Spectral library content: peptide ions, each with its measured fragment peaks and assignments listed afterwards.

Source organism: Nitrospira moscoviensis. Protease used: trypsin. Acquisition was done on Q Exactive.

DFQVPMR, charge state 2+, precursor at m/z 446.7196
70.066	9	imm(P)
72.081	6	imm(V)
84.045	15	imm(Q-NH3)
84.081	3	?
86.097	5	?
87.044	10	?
88.039	10	a1
89.060	36	?
91.058	7	?
100.112	2	?
101.071	46	imm(Q)
103.039	54	?
120.080	31	imm(F)
129.102	3	?
130.064	3	?
131.070	7	?
133.085	39	?
136.075	3	?
147.065	9	?
163.096	3	?
165.101	2	?
167.055	5	?
172.075	2	?
175.084	9	?
175.097	3	?
175.118	31	y1
177.111	12	?
182.128	5	?
183.112	5	?
190.085	4	?
200.138	8	int QV-CO
201.105	4	int PM-CO
202.108	10	?
207.121	3	?
210.121	3	?
217.096	8	?
218.079	2	?
228.133	3	int QV
229.099	4	int PM
235.106	100	a2
237.122	2	?
245.090	4	b2-H2O
246.126	2	?
262.117	2	?
263.101	15	b2
276.132	4	int FQ
280.128	5	?
289.131	2	y2-NH3
306.158	4	y2
306.667	8	?
359.026	6	?
360.027	10	?
361.024	6	?
373.147	2	b3-H2O
385.197	3	y3-H2O
386.183	16	y3-NH3
391.159	7	b3
403.210	56	y3
429.229	2	?
485.252	2	y4-NH3
502.278	32	y4
612.329	4	?
613.309	10	y5-NH3
630.336	26	y5
Reliability: almost certain, 99%

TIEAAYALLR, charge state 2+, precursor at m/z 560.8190
84.045	9	imm(E-H2O)
84.081	7	?
86.097	80	imm(L/I)
87.055	3	?
101.071	12	?
102.055	6	imm(E)
104.053	3	?
110.071	8	?
120.080	26	?
128.107	8	?
129.102	11	?
130.065	6	?
130.086	2	?
136.075	13	imm(Y)
142.122	3	?
143.117	13	?
147.112	4	?
155.080	4	?
155.117	3	?
158.091	4	y1-NH3
169.133	3	?
171.112	8	?
173.091	3	?
173.127	10	?
175.118	30	y1
183.112	4	?
187.143	100	a2
197.127	3	b2-H2O
199.106	6	?
201.123	13	?
204.076	4	?
207.112	3	int AY-CO
215.138	24	b2
217.098	3	?
222.333	3	?
235.107	4	int AY
257.160	4	?
258.143	5	?
262.118	7	?
271.174	2	y2-NH3
275.170	3	?
288.201	3	y2
296.194	3	?
303.165	3	?
304.142	3	?
344.180	3	b3
383.224	3	?
395.201	14	?
401.285	3	y3
472.321	8	y4
607.282	16	?
635.383	10	y5
660.363	5	?
706.411	6	?
720.362	3	?
777.457	13	y7
778.449	7	?
793.442	4	?
807.387	7	?
888.487	3	y8-H2O
906.497	32	y8
914.244	3	?
920.470	5	?
1007.490	3	?
Reliability: almost certain, 99%

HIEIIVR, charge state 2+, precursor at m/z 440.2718
69.070	4	?
70.066	36	?
71.985	26	?
72.081	21	imm(V)
74.060	11	?
84.045	5	imm(E-H2O)
84.081	22	?
86.096	46	imm(L/I)
87.055	10	?
96.946	5	?
102.055	8	imm(E)
104.053	22	?
109.101	6	?
110.071	100	imm(H)
112.086	5	imm(R-NH3)
113.096	13	?
114.091	10	?
120.080	87	?
129.102	24	?
130.086	5	?
136.075	9	?
138.066	9	?
143.117	6	?
147.112	4	?
153.586	4	?
158.092	4	y1-NH3
167.103	4	?
171.111	4	?
175.118	41	y1
178.133	9	?
193.610	5	?
209.046	5	?
215.138	5	?
217.095	8	?
223.154	48	a2
230.058	6	?
235.106	10	?
243.132	4	?
251.148	11	b2
257.159	7	y2-NH3
263.101	6	?
274.186	9	y2
285.133	9	?
289.161	4	?
313.139	4	?
327.211	4	?
342.147	12	?
356.169	10	?
356.213	6	int IEI
362.180	4	b3-H2O
369.183	3	?
386.213	19	?
387.266	4	y3
413.260	4	?
421.832	4	?
455.238	5	?
471.298	6	?
474.301	33	?
500.351	5	y4
589.326	22	?
629.393	27	y5
713.123	4	?
742.471	12	y6
803.835	3	?
Reliability: almost certain, 99%

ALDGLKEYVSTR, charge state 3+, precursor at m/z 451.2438
96.946	9	?
98.984	4	?
106.253	4	?
110.071	8	?
115.087	6	?
117.583	8	?
120.080	67	?
129.102	76	?
130.065	5	?
130.086	5	?
136.075	30	imm(Y)
143.118	7	int GL-CO
147.112	9	?
153.579	6	?
157.133	100	a2
158.092	13	y1-NH3
159.091	7	?
170.059	12	?
171.112	4	int GL
175.118	85	y1
185.128	34	b2
193.096	8	?
197.126	7	?
201.123	7	?
204.134	7	?
232.140	5	?
247.548	5	?
249.121	7	?
249.159	15	?
255.145	7	?
271.175	7	?
272.170	7	?
277.153	7	?
301.025	7	?
329.192	9	?
338.802	5	?
360.197	14	?
363.199	17	y3
400.228	6	?
416.226	10	?
433.222	5	y7-NH3++
434.236	9	?
441.739	8	y7++
462.263	9	y4
525.993	5	?
547.297	10	?
584.292	7	?
584.802	9	?
604.317	50	?
625.324	21	y5
717.395	28	?
754.370	27	y6
876.365	5	?
882.454	10	y7
1366.489	6	?
Reliability: almost certain, 99%

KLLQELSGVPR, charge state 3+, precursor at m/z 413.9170
86.097	72	imm(L/I)
88.555	4	?
91.057	4	?
92.016	11	?
92.908	5	?
102.055	12	imm(E)
110.071	12	?
120.080	100	?
122.468	4	?
129.101	17	?
130.064	6	?
130.086	6	?
131.034	5	?
133.064	5	?
143.117	8	?
147.112	5	?
166.114	4	?
175.118	19	y1
178.052	17	?
185.091	11	?
190.969	5	?
194.030	6	?
197.971	4	?
199.180	7	?
200.139	5	?
203.019	5	?
209.040	5	?
212.138	5	?
213.086	37	?
234.989	5	?
255.143	12	y2-NH3
267.148	18	?
272.170	13	y2
283.162	8	?
301.023	7	?
312.153	14	?
318.680	6	?
344.973	15	?
371.238	12	y3
428.258	15	y4
470.366	7	?
515.289	41	y5
565.318	36	?
612.365	7	b5
636.349	16	?
675.929	5	?
735.418	10	?
778.603	4	?
836.235	5	?
Reliability: almost certain, 99%

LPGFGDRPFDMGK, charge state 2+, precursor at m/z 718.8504
101.071	18	?
101.107	8	imm(K)
110.071	39	?
120.080	26	imm(F)
127.086	8	int PG-CO
129.102	53	y1-H2O
130.086	36	y1-NH3
136.075	7	?
147.112	53	y1
155.081	35	int PG
157.097	6	?
157.133	33	?
159.092	7	?
173.127	8	?
175.118	22	?
177.101	7	?
183.148	34	a2
185.091	11	?
185.128	7	?
185.164	9	?
186.124	15	y2-H2O
201.123	13	?
204.133	48	y2
209.039	6	?
211.143	18	b2
213.159	7	?
268.164	10	b3
274.154	10	?
301.021	7	?
302.171	9	?
335.173	58	y3
373.189	6	?
387.237	7	?
450.197	7	y4
474.195	8	int PGFGD
495.224	14	?
585.268	7	y10++
613.778	16	y11++
625.832	9	?
630.292	8	int PGFGDR
645.805	6	b12++
653.300	12	y12-H2O++
662.308	100	y12++
694.319	13	y6
750.433	8	?
809.383	11	?
850.411	19	y7
874.424	6	?
892.383	17	?
894.368	6	?
989.432	31	?
1022.458	18	y9
1102.532	22	b10
1120.461	12	?
1169.520	7	y10
1170.529	7	y10 iso1
1177.492	7	?
1195.486	10	?
1209.531	7	y11-NH3
1226.559	45	y11
1250.657	10	?
1252.628	8	?
1323.579	12	?
1324.606	7	?
Reliability: almost certain, 99%